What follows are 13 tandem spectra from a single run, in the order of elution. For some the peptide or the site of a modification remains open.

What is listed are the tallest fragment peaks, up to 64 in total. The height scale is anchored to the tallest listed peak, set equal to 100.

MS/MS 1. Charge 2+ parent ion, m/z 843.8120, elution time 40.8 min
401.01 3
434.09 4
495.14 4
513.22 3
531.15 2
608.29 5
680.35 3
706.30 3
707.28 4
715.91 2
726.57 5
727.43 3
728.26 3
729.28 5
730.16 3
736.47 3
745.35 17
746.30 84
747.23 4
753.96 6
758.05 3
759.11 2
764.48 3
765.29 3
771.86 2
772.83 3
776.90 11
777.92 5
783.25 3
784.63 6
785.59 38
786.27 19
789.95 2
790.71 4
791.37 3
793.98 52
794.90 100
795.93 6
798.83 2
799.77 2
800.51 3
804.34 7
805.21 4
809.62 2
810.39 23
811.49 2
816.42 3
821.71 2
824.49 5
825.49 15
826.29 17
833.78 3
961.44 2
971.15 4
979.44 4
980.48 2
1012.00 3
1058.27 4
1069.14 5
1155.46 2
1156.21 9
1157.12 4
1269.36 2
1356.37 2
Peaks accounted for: y4 = 434.09; y10 = 1156.21; y11 +L = 1269.36; y12 +S = 1356.37; b6 = 531.15; y10-H3PO4 = 1058.27; b6-H2O = 513.22; b12-H3PO4 = 1155.46; precursor-H3PO4 2+ = 794.90; y10 isotope = 1157.12
Peptide: ASATSLSGS(ph)DS(ph)ETEGK, 0.30; or ASATSLSGS(ph)DSET(ph)EGK, 0.30; or ASATSLS(ph)GS(ph)DSETEGK, 0.10; or ASATSLS(ph)GSDSET(ph)EGK, 0.10; or anything else, 0.20
The peaks do not settle the modification site.

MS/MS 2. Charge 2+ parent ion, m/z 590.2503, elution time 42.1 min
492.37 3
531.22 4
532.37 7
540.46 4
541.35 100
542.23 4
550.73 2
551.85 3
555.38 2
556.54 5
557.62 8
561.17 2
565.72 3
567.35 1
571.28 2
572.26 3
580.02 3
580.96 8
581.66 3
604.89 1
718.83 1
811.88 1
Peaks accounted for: precursor-H3PO4 2+ = 541.35
Peptide: S(ph)RSGSIIGS(ph)R, 0.20; or SRS(ph)GSIIGS(ph)R, 0.15; or SRSGS(ph)IIGS(ph)R, 0.10; or S(ph)RSGS(ph)IIGSR, 0.05; or anything else, 0.50
The peaks do not settle the modification site.

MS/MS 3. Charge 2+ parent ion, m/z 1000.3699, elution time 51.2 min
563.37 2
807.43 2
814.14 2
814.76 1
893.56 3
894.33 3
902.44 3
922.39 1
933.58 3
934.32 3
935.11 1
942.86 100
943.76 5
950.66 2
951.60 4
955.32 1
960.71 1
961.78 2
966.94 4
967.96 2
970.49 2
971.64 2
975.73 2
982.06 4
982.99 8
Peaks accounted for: no assignments
Peptide: QEDS(ph)QGS(ph)GEDEDFIRK, 0.90
Monoisotopic mass: 1998.7245 Da | Matched intensity: 0% | Bonds covered: 0 of 15 | Source protein: Protein piccolo (Pclo, Q9QYX7)

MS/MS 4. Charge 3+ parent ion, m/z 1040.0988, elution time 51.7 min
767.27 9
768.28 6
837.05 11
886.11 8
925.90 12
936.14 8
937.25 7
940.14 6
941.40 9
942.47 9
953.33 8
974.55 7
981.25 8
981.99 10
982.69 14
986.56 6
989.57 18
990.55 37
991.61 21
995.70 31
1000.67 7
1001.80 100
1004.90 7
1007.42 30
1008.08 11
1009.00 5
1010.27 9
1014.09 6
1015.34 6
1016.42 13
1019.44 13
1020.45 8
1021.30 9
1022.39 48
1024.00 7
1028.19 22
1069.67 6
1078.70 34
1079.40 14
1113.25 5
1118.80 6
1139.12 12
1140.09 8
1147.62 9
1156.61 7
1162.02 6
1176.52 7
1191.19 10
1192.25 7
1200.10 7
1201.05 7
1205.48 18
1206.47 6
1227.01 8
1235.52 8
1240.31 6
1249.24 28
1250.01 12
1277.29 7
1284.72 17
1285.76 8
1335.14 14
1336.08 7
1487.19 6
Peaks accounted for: y7 = 767.27; y16 2+ = 837.05; y18 2+ +VV = 936.14; y19 2+ +T = 986.56; y21 2+ +PS = 1078.70; y22 2+ +S(ph) = 1162.02; y23 2+ +S = 1205.48; y24 2+ +S = 1249.24; y25 2+ +A = 1284.72; b19 2+ = 940.14; b24 2+ = 1176.52; y22-H3PO4 2+ = 1113.25; y23-H3PO4 2+ = 1156.61; y24-H3PO4 2+ = 1200.10; y25-H3PO4 2+ = 1235.52; y26 2+ or b27 2+ = 1335.14; precursor-H3PO4 3+ = 1007.42
Peptide: SSSSTTASSS(ph)PSTVVHSAHSEAADSTEMGDK, 0.90
Monoisotopic mass: 3117.2718 Da | Matched intensity: 26% | Bonds covered: 10 of 30 | Source protein: MAP kinase-activating death domain protein (Madd, Q80U28)

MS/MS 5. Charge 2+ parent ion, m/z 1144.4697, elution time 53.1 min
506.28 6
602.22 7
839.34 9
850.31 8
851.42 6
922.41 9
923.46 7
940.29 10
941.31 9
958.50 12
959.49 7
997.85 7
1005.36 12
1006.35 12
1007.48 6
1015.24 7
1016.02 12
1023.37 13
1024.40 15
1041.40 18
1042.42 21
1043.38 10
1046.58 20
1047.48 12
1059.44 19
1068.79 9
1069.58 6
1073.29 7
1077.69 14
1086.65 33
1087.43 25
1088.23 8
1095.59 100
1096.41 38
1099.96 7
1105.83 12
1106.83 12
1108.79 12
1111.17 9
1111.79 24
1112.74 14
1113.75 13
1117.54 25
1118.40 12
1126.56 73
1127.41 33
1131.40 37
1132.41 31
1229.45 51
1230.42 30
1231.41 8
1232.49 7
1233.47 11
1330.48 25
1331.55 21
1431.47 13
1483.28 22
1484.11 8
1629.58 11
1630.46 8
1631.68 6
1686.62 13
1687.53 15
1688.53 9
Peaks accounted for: y4 = 506.28; y7 +TQD = 850.31; y9 +S(ph)D = 1132.41; y10 +P = 1229.45; y11 +T = 1330.48; y12 +T = 1431.47; y14 +PT = 1629.58; y15 +G = 1686.62; b5 = 602.22; b10 = 1059.44; y10-H3PO4 = 1131.40; b8-H2O = 839.34; b9-H2O = 940.29; b10-H2O = 1041.40; b10-NH3 = 1042.42; b9 or y17 2+ = 958.50; precursor-H3PO4 2+ = 1095.59; b10-NH3 isotope = 1043.38; y10 isotope = 1230.42; y11 isotope = 1331.55; y14 isotope = 1630.46; y15 isotope = 1687.53
Peptide: EENQTGPTTTPS(ph)DTQDLDMK, 0.70; or EENQTGPTTTPSDT(ph)QDLDMK, 0.20
The peaks do not settle the modification site.
Source protein: Paralemmin-1 (Palm, Q9Z0P4)

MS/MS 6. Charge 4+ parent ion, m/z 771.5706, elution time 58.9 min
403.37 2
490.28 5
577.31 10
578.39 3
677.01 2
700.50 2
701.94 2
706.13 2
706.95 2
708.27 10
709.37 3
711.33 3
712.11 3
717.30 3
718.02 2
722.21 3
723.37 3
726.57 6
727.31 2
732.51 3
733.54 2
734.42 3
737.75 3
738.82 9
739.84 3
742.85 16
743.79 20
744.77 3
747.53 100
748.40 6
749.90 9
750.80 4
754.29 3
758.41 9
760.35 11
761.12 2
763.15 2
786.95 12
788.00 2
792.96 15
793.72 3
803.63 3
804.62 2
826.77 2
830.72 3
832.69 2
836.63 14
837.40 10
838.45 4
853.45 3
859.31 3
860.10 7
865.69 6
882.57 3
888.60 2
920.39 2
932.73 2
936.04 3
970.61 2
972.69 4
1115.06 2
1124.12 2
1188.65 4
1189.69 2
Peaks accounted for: y3 +LDR = 403.37; y4 +S = 490.28; y5 +S = 577.31; y6 +M = 708.27; b7 = 859.31; b22 2+ = 1124.12; b22 3+ = 749.90; b23 3+ +E = 792.96; b24 3+ +M = 836.63; b23-H3PO4 3+ = 760.35; precursor-H3PO4 4+ = 747.53; y5 isotope = 578.39; y6 isotope = 709.37
Peptide: T(ph)PEGRAS(ph)PALGSGHHDGSGDSLEMSSLDR, 0.85; or TPEGRAS(ph)PALGS(ph)GHHDGSGDSLEMSSLDR, 0.05
The peaks do not settle the modification site.
Monoisotopic mass: 3082.2489 Da | Matched intensity: 48% | Bonds covered: 6 of 28

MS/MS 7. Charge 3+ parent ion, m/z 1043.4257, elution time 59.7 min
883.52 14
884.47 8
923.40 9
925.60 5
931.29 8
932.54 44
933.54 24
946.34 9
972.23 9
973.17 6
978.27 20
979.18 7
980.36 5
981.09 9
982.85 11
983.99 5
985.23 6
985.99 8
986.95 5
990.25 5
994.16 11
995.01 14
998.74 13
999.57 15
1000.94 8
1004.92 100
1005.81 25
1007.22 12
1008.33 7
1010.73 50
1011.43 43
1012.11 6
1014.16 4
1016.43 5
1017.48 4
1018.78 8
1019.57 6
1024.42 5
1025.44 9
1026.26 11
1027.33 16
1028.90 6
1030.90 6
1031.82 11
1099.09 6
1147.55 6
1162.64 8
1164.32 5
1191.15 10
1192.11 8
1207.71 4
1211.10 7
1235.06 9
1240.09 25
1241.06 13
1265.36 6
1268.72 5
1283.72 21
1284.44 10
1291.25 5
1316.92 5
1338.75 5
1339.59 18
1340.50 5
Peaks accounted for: y16 2+ = 932.54; y17 2+ +T = 982.85; y22 2+ = 1240.09; y23 2+ +S = 1283.72; precursor-H3PO4 3+ = 1010.73
Peptide: STFVQSPADAC(cam)TPPDTSS(ph)ASEDEGS(ph)LRR, 0.15; or STFVQSPADAC(cam)TPPDTS(ph)SASEDEGS(ph)LRR, 0.10; or STFVQSPADAC(cam)TPPDTSSAS(ph)EDEGS(ph)LRR, 0.10; or STFVQSPADAC(cam)TPPDTSS(ph)AS(ph)EDEGSLRR, 0.10; or anything else, 0.55
The peaks do not settle the modification site.

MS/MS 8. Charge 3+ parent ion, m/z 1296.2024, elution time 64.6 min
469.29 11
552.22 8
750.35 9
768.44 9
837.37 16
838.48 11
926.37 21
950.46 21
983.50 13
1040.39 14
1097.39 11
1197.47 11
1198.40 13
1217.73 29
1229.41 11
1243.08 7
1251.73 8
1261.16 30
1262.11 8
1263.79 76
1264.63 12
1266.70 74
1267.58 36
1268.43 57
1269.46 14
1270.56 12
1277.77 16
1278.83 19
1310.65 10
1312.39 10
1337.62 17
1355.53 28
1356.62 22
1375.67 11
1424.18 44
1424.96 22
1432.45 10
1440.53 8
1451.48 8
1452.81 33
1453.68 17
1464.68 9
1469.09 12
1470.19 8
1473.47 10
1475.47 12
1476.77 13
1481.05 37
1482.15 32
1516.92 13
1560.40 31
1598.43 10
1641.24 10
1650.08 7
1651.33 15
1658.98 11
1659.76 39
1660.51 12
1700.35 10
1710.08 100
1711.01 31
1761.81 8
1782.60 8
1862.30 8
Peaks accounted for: y8 = 750.35; y9 +S = 837.37; y10 +L = 950.46; y14 = 1475.47; y23 2+ = 1266.70; y25 2+ +MS = 1375.67; y26 2+ +P = 1424.18; y28 2+ +GG = 1481.05; y30 2+ +SA = 1560.40; y32 2+ +PT = 1658.98; y33 2+ +T = 1710.08; b4 = 469.29; b7 +TPT = 768.44; b9 +SA = 926.37; b10 +G = 983.50; b11 +G = 1040.39; b13 +PM = 1268.43; b27 2+ = 1469.09; b31 2+ = 1641.24; y24-H3PO4 2+ = 1261.16; y32-H2O 2+ = 1650.08; b5-H2O = 552.22; b14-H2O = 1337.62; b23-H2O 2+ = 1197.47; b28-H3PO4 2+ = 1476.77; y23-H3PO4 2+ or y22 2+ = 1217.73; b14 or b26-H3PO4 2+ = 1355.53; y27 2+ or b15 = 1452.81; y29 2+ or b28-H2O 2+ = 1516.92; precursor-H3PO4 3+ = 1263.79; y9 isotope = 838.48; b13 isotope = 1269.46
Peptide: EEPITPTSAGGPMSPQEDEAEEES(ph)DNELSSGTGDVSK, 0.75; or EEPITPTSAGGPMS(ph)PQEDEAEEESDNELSSGTGDVSK, 0.15
The peaks do not settle the modification site.
Source protein: Rab GTPase-activating protein 1-like (Rabgap1l, A6H6A9)

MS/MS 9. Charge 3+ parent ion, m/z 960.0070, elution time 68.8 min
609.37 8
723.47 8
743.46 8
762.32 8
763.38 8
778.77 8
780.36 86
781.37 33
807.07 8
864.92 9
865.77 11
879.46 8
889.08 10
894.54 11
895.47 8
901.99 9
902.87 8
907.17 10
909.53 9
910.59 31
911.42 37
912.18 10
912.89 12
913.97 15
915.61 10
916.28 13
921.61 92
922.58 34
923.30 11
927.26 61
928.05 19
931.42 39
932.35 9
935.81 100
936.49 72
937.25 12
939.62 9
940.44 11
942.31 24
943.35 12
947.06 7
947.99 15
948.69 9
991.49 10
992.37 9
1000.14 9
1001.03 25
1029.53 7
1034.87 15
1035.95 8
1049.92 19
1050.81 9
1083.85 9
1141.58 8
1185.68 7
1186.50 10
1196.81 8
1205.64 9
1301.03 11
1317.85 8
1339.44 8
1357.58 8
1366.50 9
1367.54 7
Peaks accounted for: y5 = 609.37; y6 +N = 723.47; y7 +G = 780.36; y8 +V = 879.46; y9 +G = 936.49; b11 = 1339.44; b17 2+ = 1000.14; b18 2+ +V = 1049.92; b21 2+ +GNT = 1185.68; b24 2+ +TFL = 1366.50; y7-H2O = 762.32; y7-NH3 = 763.38; b13-H3PO4 2+ = 743.46; b18-H3PO4 2+ = 1001.03; b19-H3PO4 2+ = 1029.53; b23-H2O 2+ = 1301.03; b24-H2O 2+ = 1357.58; precursor-H3PO4 3+ = 927.26; y7 isotope = 781.37
Peptide: NEEDS(ph)EGSS(ph)DEDEDEDGVGNTTFLK, 0.45; or NEEDS(ph)EGS(ph)SDEDEDEDGVGNTTFLK, 0.35; or NEEDSEGS(ph)S(ph)DEDEDEDGVGNTTFLK, 0.10
The peaks do not settle the modification site.
Source protein: Eukaryotic translation initiation factor 3 subunit C (Eif3c, Q8R1B4)

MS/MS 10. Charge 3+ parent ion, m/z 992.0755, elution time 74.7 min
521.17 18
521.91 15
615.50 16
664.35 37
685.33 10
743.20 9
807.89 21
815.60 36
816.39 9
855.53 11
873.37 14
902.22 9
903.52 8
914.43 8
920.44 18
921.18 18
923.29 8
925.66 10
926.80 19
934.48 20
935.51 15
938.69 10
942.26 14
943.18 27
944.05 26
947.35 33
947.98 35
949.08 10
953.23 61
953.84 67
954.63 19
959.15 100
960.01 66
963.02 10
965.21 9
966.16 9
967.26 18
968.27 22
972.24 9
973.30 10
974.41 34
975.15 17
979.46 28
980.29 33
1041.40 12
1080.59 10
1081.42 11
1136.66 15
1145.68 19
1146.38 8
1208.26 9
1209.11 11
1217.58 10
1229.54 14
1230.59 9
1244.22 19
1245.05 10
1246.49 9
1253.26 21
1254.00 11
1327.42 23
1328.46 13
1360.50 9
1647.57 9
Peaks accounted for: y6 = 902.22; y10 = 1327.42; y10 2+ = 664.35; y13 2+ +EGT = 807.89; y16 2+ +SLM = 973.30; y19 2+ +PC(cam)S = 1145.68; y21 2+ +GS = 1217.58; y22 2+ +A = 1253.26; b7 = 685.33; b9 +PC(cam) = 942.26; b13 = 1360.50; y7-NH3 = 972.24; b16-H2O 2+ = 815.60; a9 = 914.43; y14 2+ or b17 2+ = 873.37; b12 or y10-H3PO4 = 1229.54; b16 or y14-H3PO4 = 1647.57; precursor-H3PO4 3+ = 959.15; y10 isotope = 1328.46
Peptide: QEVIAGSPC(cam)SSLMEGTPQISS(ph)EES(ph)YK, 0.30; or QEVIAGSPC(cam)SSLMEGTPQISSEES(ph)Y(ph)K, 0.20; or QEVIAGSPC(cam)SSLMEGTPQIS(ph)S(ph)EESYK, 0.10; or QEVIAGSPC(cam)SSLMEGTPQIS(ph)SEES(ph)YK, 0.10; or anything else, 0.30
The peaks do not settle the modification site.

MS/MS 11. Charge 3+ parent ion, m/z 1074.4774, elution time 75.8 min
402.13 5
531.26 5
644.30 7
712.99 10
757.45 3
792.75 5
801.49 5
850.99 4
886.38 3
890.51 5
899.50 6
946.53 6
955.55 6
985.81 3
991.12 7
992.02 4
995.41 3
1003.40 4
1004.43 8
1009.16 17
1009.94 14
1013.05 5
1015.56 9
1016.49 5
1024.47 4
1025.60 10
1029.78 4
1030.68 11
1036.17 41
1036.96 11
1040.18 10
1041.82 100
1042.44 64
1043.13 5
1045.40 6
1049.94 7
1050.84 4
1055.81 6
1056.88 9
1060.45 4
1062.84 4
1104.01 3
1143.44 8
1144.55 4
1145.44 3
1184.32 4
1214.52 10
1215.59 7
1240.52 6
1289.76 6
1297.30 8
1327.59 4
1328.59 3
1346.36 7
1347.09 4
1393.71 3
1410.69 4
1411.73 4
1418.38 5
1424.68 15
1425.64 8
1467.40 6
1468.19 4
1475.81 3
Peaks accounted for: y3 +INR = 402.13; y4 +E = 531.26; y5 +L = 644.30; y6 +I = 757.45; y7 +E = 886.38; y8 +E = 1015.56; y9 +Q = 1143.44; y10 +A = 1214.52; y11 +L = 1327.59; y12 +P = 1424.68; y12 2+ = 712.99; y13 2+ +C(cam) = 792.75; b9 = 1025.60; b17 2+ = 1004.43; b19 2+ +AQ = 1104.01; b24 2+ = 1410.69; y18-H3PO4 2+ = 1049.94; b17-H3PO4 2+ = 955.55; b18-H3PO4 2+ = 991.12; b18-H2O 2+ = 1030.68; b22-H3PO4 2+ = 1240.52; b23-H3PO4 2+ = 1297.30; b25-H3PO4 2+ = 1418.38; b18 2+ or y17-NH3 2+ = 1040.18; precursor-H3PO4 3+ = 1041.82; y8 isotope = 1016.49; y9 isotope = 1144.55; y10 isotope = 1215.59; y11 isotope = 1328.59; y12 isotope = 1425.64
Peptide: SVVNS(ph)PHHSTQS(ph)DTC(cam)PLAQEEILEINR, 0.35; or SVVNS(ph)PHHS(ph)TQSDTC(cam)PLAQEEILEINR, 0.15; or SVVNS(ph)PHHST(ph)QSDTC(cam)PLAQEEILEINR, 0.15; or SVVNS(ph)PHHSTQSDT(ph)C(cam)PLAQEEILEINR, 0.10; or anything else, 0.25
The peaks do not settle the modification site.

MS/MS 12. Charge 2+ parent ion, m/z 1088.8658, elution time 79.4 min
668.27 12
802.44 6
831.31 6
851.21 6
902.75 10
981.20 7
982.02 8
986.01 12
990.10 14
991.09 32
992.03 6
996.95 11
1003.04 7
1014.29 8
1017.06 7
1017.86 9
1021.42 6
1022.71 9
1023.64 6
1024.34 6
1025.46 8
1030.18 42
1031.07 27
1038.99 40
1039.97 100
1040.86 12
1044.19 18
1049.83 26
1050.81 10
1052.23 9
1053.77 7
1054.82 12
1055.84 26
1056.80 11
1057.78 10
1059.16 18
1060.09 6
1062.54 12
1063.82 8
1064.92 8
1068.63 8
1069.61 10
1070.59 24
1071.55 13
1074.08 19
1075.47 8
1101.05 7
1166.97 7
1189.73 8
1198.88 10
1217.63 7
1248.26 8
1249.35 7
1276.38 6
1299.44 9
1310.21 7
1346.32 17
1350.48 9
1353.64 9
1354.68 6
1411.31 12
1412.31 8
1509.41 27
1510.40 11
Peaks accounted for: y10 = 1346.32; y11 +Y = 1509.41; b5 = 668.27; b6 +Y = 831.31; y10-H3PO4 = 1248.26; y11-H3PO4 = 1411.31; b8-H2O = 1075.47; precursor-H3PO4 2+ = 1039.97; y10-H3PO4 isotope = 1249.35; y11-H3PO4 isotope = 1412.31; y11 isotope = 1510.40
Peptide: FYDEIYFDS(ph)DS(ph)EDEDK, 0.90
Monoisotopic mass: 2175.7123 Da | Matched intensity: 25% | Bonds covered: 2 of 15 | Source protein: E2F-associated phosphoprotein (Eapp, Q5BU09)

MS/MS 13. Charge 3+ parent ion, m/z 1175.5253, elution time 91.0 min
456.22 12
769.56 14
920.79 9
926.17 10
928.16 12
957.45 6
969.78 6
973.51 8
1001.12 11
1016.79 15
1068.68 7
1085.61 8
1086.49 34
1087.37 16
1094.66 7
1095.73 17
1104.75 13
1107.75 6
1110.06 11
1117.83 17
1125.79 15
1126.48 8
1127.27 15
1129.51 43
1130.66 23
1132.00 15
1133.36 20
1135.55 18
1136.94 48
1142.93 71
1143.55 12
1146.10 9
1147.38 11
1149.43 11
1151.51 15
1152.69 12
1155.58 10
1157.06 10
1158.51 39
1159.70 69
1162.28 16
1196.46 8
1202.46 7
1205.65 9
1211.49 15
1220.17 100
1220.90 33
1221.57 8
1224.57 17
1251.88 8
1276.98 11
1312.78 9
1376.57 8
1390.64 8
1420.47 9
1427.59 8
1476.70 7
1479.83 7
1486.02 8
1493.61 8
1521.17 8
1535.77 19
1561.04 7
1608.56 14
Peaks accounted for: y4 = 456.22; y11 = 1196.46; y14 2+ +PPF = 769.56; y18 2+ = 1016.79; y20 2+ +PE = 1129.51; y21 2+ +T(ph) = 1220.17; y22 2+ +I = 1276.98; y24 2+ +DI = 1390.64; b8 = 973.51; b9 +I = 1086.49; b12 +T(ph)PE = 1493.61; b9-H2O = 1068.68; b12-NH3 = 1476.70; b26-H3PO4 2+ = 1486.02; precursor-H3PO4 3+ = 1142.93; b9 isotope = 1087.37
Peptide: LQC(cam)DVEDIIT(ph)PEPETS(ph)PPFPDLSSQLPPSR, 0.70; or LQC(cam)DVEDIIT(ph)PEPET(ph)SPPFPDLSSQLPPSR, 0.10; or LQC(cam)DVEDIIT(ph)PEPETSPPFPDLSS(ph)QLPPSR, 0.05; or anything else, 0.15
The peaks do not settle the modification site.
Source protein: Syntaxin-binding protein 5-like (Stxbp5l, Q5DQR4)

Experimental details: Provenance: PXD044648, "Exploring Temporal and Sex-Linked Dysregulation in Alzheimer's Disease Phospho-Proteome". The sample derives from Mus musculus. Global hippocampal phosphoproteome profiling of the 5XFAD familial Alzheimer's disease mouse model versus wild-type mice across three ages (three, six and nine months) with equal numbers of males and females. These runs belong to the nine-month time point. Hippocampus lysed in 2% SDS with protease/phosphatase inhibitors, FASP digestion with LysC/trypsin, C18 desalting, TiO2 phosphopeptide enrichment; 300 ng injected, randomized; NanoAcquity UPLC with Orbitrap Elite LC-MS/MS. Sample conditions: material: hippocampus; time: 9 months of age; extract: TiO2-enriched phosphopeptides. The peptides result from digestion with trypsin. Note that the data were acquired on LTQ Orbitrap Elite with CID fragmentation. Fragment tolerance: 0.5 m/z.